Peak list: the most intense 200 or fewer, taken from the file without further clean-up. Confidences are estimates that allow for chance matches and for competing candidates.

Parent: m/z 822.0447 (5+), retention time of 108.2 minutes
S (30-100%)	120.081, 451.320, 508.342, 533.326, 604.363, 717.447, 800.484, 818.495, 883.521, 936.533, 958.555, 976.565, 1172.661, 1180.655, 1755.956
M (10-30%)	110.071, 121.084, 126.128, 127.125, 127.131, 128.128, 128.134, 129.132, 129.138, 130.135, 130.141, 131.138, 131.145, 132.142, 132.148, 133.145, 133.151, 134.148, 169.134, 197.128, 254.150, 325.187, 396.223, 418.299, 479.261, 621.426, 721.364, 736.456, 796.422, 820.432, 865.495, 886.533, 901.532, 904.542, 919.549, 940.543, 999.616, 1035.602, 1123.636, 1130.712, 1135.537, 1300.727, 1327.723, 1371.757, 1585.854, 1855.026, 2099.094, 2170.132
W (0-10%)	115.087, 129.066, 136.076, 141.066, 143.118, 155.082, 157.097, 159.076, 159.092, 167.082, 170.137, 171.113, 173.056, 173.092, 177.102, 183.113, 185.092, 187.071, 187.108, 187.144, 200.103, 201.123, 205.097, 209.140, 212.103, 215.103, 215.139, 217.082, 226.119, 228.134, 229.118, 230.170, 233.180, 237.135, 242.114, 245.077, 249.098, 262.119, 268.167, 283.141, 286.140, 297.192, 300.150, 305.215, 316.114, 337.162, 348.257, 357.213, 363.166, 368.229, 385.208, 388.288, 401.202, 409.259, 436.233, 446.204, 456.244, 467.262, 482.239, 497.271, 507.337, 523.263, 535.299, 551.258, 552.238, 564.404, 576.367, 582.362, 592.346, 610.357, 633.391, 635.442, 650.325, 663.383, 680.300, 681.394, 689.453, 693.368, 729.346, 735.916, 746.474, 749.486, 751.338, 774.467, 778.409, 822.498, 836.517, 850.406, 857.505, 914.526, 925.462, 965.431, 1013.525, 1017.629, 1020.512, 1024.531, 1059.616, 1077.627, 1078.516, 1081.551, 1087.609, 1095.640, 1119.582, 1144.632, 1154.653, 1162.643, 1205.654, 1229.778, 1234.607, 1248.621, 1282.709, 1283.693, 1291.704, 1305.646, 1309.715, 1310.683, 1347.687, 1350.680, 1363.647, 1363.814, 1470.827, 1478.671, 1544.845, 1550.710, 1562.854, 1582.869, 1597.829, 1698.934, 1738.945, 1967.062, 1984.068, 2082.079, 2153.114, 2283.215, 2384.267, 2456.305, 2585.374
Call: (+304.21)-LDALTTGFGFPVGAATLADEVGIDVAQHVAEDLGK(+304.21)
Match probability: 0.99
Elemental formula: C172[13C]14H295N41[15N]4O58 | Calculated mass: 4105.1869 Da | Bonds covered: 30 of 34 | Protein match: Trifunctional enzyme subunit alpha, mitochondrial (Hadha, Q64428) | Position in protein: 571-605 | Protein's organism: Rattus norvegicus | Residues the ladder does not order: P11-A15
Ion assignments: 451.320 (y1), 508.342 (y2), 621.426 (y3), 736.456 (y4), 865.495 (y5), 936.533 (y6), 1035.602 (y7), 1172.661 (y8), 1300.727 (y9), 1371.757 (y10), 1470.827 (y11), 735.916 (y11++), 1585.854 (y12), 1698.934 (y13), 1755.956 (y14), 1855.026 (y15), 1984.068 (y16), 2099.094 (y17), 2170.132 (y18), 2283.215 (y19), 2384.267 (y20), 418.299 (b1), 533.326 (b2), 604.363 (b3), 717.447 (b4), 818.495 (b5), 919.549 (b6), 976.565 (b7), 1123.636 (b8), 1180.655 (b9), 1327.723 (b10), 1154.653 (y8-H2O), 1282.709 (y9-H2O), 1283.693 (y9-NH3), 1738.945 (y14-NH3), 2082.079 (y17-NH3), 2153.114 (y18-NH3), 800.484 (b5-H2O), 901.532 (b6-H2O), 958.555 (b7-H2O), 1162.643 (b9-H2O), 1309.715 (b10-H2O), 1562.854 (b13-H2O), 576.367 (a3), 689.453 (a4), 1095.640 (a8), 129.066 (GA internal), 141.066 (TG-H2O internal), 143.118 (GI-CO internal), 155.082 (AT-H2O internal), 157.097 (VG internal), 159.076 (TG internal), 169.134 (PV-CO internal), 171.113 (GI internal), 173.092 (AT internal), 177.102 (GF-CO internal), 187.071 (DA internal), 187.108 (DV-CO internal), 187.144 (LT-CO internal), 197.128 (PV internal), 200.103 (AQ internal), 201.123 (EV-CO internal), 205.097 (GF internal), 209.140 (HV-CO internal), 215.103 (DV internal), 215.139 (LT internal), 217.082 (DE-CO internal), 228.134 (VGA internal), 229.118 (EV internal), 237.135 (HV internal), 245.077 (DE internal), 254.150 (PVG internal), 262.119 (GFG internal), 286.140 (EVG internal), 316.114 (ADE internal), 325.187 (PVGA internal), 337.162 (AQH internal), 357.213 (AATL internal), 363.166 (TGFG internal), 385.208 (VGID internal), 396.223 (PVGAA internal), 401.202 (DALT internal), 436.233 (VAQH internal), 497.271 (PVGAAT internal), 110.071 (H immonium), 120.081 (F immonium), 305.215 (cleaved tag), 126.128 (reporter ion), 127.125 (reporter ion), 127.131 (reporter ion), 128.128 (reporter ion), 128.134 (reporter ion), 129.132 (reporter ion), 129.138 (reporter ion), 130.135 (reporter ion), 130.141 (reporter ion), 131.138 (reporter ion), 131.145 (reporter ion), 132.142 (reporter ion), 132.148 (reporter ion), 133.145 (reporter ion), 133.151 (reporter ion), 134.148 (reporter ion), 121.084 (F immonium isotope), 170.137 (PV-CO internal isotope)

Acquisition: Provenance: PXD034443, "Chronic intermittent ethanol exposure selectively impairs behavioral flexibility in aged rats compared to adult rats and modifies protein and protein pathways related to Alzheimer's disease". Material from Rattus norvegicus was analysed. Sample details: material: hippocampus; time: young adult (8 weeks old at start); tmt mix: ethanol gavage and water gavage rats; fraction: 6. Proteins were cut into peptides with trypsin. Spectra were acquired on Q Exactive HF.